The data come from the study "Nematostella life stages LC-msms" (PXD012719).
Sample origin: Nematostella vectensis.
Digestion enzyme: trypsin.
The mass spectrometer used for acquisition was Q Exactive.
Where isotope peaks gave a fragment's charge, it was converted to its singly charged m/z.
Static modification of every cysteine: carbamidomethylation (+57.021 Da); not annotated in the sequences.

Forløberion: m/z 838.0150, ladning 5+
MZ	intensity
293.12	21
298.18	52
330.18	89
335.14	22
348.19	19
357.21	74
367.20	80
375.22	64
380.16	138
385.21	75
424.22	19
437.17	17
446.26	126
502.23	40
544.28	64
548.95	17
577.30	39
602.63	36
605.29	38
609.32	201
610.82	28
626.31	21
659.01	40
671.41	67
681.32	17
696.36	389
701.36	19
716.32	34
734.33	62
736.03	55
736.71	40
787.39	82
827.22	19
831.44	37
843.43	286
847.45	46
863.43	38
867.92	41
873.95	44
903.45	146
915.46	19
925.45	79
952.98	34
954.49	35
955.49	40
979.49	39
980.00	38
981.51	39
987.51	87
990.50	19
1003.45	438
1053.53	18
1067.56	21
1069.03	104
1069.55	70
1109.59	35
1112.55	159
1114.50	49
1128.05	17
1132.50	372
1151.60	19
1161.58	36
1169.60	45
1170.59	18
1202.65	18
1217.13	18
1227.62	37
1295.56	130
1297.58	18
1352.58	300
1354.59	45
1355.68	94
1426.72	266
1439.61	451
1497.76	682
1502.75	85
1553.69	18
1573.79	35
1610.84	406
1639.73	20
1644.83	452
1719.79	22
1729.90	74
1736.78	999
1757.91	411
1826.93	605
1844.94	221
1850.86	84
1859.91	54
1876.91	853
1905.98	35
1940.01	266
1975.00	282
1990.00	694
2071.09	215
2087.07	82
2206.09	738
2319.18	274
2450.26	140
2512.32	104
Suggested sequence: TMFPGFIEPHQHAIQAAIFSILPSISGYECFSYAEVK, probability 99%
Precursor mass error: +0.1 ppm
Share of listed intensity explained: 56%
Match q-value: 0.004
Neutral mass: 4185.039 Da
Fragment ions: 298.18: int LPS, 330.18: int IFS-H2O, 348.19: int IFS, 357.21: y3-H2O, 375.22: y3, 380.16: b3, 385.21: int PSIS, 437.17: int SGYE, 446.26: y4, 502.23: y8++, 544.28: int PGFIE, 602.63: b16+++, 605.29: int PSISGY, 609.32: y5, 626.31: b17+++, 696.36: y6, 843.43: y7, 867.92: b15++, 903.45: b16++, 925.45: y16++, 1003.45: y8, 1069.03: b19++, 1112.55: b20++, 1132.50: y9, 1217.13: b22-NH3++, 1295.56: y10, 1352.58: y11, 1439.61: y12, 1639.73: y14, 1736.78: y15, 1876.91: b17, 1990.00: b18, 2206.09: b20-H2O, 2319.18: b21-H2O, 2450.26: b22